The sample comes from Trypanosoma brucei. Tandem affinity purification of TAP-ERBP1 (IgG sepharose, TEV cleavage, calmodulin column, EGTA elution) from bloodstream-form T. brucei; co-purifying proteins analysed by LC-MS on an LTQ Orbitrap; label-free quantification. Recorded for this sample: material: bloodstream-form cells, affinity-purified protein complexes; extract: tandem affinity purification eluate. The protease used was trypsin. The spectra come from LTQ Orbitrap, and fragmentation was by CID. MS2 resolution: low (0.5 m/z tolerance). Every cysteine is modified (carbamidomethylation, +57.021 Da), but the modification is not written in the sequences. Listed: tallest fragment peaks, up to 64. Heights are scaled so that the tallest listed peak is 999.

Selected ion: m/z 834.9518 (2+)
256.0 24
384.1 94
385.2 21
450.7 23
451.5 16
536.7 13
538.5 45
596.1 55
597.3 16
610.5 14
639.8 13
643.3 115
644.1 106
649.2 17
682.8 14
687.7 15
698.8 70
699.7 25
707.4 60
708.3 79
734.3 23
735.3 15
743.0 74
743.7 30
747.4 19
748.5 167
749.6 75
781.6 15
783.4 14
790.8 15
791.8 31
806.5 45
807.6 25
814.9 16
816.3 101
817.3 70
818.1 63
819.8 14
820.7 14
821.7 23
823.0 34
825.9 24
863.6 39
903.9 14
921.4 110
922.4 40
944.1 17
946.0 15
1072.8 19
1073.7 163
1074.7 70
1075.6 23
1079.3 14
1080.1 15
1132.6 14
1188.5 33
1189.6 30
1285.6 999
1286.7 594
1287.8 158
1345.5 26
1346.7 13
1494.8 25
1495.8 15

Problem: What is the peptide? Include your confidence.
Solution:
#1 ALAQPDPLDPLSYLR: 99%

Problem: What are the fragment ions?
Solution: 256.0 is b3 | 384.1 is b4 | 385.2 is b4 iso1 | 538.5 is y4 | 643.3 is y11 2+ | 707.4 is y12 2+ | 743.0 is y13 2+ | 748.5 is y6 | 749.6 is y6 iso1 | 806.5 is b8 | 807.6 is b8 iso1 | 825.9 is p-H2O 2+ | 863.6 is y7 | 921.4 is b9 | 922.4 is b9 iso1 | 1073.7 is y9 | 1074.7 is y9 iso1 | 1188.5 is y10 | 1189.6 is y10 iso1 | 1285.6 is y11 | 1286.7 is y11 iso1 | 1494.8 is b14 | 1495.8 is b14 iso1

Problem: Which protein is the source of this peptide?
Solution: TFIIS N-terminal domain-containing protein (Tb07.22O10.480, Q57XM9), residues 453 to 467.